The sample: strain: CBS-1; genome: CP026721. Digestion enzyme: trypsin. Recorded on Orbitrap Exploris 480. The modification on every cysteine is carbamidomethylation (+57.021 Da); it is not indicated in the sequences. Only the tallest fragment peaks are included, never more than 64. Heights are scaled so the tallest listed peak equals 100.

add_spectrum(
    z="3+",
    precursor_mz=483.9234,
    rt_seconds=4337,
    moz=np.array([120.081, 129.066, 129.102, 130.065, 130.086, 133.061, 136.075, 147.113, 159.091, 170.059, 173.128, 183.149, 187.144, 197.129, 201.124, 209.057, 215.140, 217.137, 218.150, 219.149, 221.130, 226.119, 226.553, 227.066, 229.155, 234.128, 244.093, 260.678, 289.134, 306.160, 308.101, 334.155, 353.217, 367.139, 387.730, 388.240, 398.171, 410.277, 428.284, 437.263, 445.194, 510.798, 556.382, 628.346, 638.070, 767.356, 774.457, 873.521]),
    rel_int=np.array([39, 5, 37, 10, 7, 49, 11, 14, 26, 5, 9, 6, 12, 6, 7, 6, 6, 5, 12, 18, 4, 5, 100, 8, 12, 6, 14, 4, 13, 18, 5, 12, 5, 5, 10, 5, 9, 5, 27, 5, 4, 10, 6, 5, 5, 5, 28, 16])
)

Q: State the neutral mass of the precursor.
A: 1448.748 Da, i.e. (m/z − 1.00728) × 3.

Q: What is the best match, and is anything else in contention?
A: DQWFVSMKPLAK, confident, 99%

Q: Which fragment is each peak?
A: {"120.081": "immonium F", "129.102": "y_1-18", "130.086": "y_1-17", "147.113": "y_1", "159.091": "immonium W", "201.124": "y_2-17", "218.150": "y_2", "227.066": "b_2-17", "244.093": "b_2", "387.730": "y_7^2", "410.277": "y_4-18", "428.284": "y_4", "437.263": "y_8^2", "510.798": "y_9^2", "556.382": "y_5", "774.457": "y_7", "873.521": "y_8"}

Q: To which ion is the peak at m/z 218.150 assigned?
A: Ion: y_2. m/z: 218.150. Corresponds to the last 2 residues (AK), charge 1+.